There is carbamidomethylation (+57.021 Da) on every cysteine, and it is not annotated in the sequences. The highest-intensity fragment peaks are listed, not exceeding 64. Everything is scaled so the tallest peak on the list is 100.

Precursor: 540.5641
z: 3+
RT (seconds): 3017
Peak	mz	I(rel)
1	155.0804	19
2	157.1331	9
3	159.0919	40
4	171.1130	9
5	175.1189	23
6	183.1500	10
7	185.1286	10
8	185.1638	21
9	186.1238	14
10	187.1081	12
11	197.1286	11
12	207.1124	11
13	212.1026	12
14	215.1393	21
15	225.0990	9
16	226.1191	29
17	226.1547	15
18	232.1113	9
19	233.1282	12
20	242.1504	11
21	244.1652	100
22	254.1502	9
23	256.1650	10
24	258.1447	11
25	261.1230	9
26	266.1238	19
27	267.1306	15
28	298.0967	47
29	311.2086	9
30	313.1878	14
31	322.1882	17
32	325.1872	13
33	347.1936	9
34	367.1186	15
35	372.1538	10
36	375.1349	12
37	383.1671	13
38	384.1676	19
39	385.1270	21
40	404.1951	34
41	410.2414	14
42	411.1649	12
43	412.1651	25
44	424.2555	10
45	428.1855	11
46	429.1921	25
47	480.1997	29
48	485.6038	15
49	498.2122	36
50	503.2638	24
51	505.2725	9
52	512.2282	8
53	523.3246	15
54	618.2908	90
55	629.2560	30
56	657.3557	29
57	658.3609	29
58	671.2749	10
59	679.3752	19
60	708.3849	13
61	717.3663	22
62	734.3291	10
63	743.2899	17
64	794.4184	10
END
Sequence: CHSIMNCVDVCPK [very strong]
Monoisotopic mass: 1618.6724 Da; Share of listed intensity explained: 41%; Bond coverage: 10 of 12; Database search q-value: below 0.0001; Organism: Cupriavidus metallidurans
Interpreted peaks: 226.1547 -> y2-H2O, 244.1652 -> y2, 298.0967 -> b2, 367.1186 -> b3-H2O, 372.1538 -> b6++, 375.1349 -> int. CVD, 385.1270 -> b3, 404.1951 -> y3, 480.1997 -> b4-H2O, 498.2122 -> b4, 503.2638 -> y4, 618.2908 -> y5, 629.2560 -> b5, 717.3663 -> y6, 743.2899 -> b6

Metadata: Source species: Cupriavidus metallidurans CH34. Conditions of this sample: medium: Tris-buffered mineral salt medium with sodium gluconate. Protease for the digest: trypsin. Acquisition details: instrument Orbitrap Exploris 480, fragmentation HCD.